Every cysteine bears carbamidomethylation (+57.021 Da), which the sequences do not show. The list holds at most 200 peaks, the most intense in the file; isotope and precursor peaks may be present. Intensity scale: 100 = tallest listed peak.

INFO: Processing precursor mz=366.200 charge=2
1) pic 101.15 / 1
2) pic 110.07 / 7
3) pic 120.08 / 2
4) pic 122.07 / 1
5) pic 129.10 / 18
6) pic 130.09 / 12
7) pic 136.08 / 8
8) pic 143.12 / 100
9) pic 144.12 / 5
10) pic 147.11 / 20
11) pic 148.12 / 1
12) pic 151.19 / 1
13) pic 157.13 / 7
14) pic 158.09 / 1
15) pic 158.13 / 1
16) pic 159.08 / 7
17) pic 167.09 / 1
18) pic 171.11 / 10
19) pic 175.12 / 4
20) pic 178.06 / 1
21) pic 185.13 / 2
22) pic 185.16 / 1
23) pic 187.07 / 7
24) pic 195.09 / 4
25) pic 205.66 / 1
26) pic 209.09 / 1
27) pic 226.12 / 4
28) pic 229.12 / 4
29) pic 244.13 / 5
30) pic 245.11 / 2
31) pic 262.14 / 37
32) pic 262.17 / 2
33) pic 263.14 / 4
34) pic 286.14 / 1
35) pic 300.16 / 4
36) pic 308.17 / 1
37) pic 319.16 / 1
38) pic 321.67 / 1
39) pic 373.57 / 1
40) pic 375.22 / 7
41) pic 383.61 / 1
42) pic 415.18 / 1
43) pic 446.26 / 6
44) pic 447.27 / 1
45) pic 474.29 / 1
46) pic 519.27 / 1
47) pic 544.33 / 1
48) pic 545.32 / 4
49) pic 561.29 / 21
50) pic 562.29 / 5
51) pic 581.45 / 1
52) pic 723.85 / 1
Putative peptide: GIDAIDK, 99%
Monoisotopic mass: 730.3861 Da
Share of listed intensity explained: 84%
Backbone bonds with an ion: 5 of 6
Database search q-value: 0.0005
Species: Neurospora crassa
Residues the ladder does not order: G1-I2
Labelled peaks: [(147.11, "y1"), (262.14, "y2"), (375.22, "y3"), (446.26, "y4"), (561.29, "y5"), (171.11, "b2"), (286.14, "b3"), (129.10, "y1-H2O"), (130.09, "y1-NH3"), (244.13, "y2-H2O"), (245.11, "y2-NH3"), (143.12, "a2"), (157.13, "internal-AI-CO"), (159.08, "internal-DA-CO"), (185.13, "internal-AI"), (187.07, "internal-DA"), (229.12, "internal-ID"), (300.16, "internal-IDA"), (415.18, "internal-DAID"), (144.12, "a2 iso1"), (148.12, "y1 iso1"), (263.14, "y2 iso1"), (447.27, "y4 iso1"), (562.29, "y5 iso1")]

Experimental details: Sample source (organism): Neurospora crassa. The enzyme used for digestion was trypsin. Acquisition instrument: Q Exactive.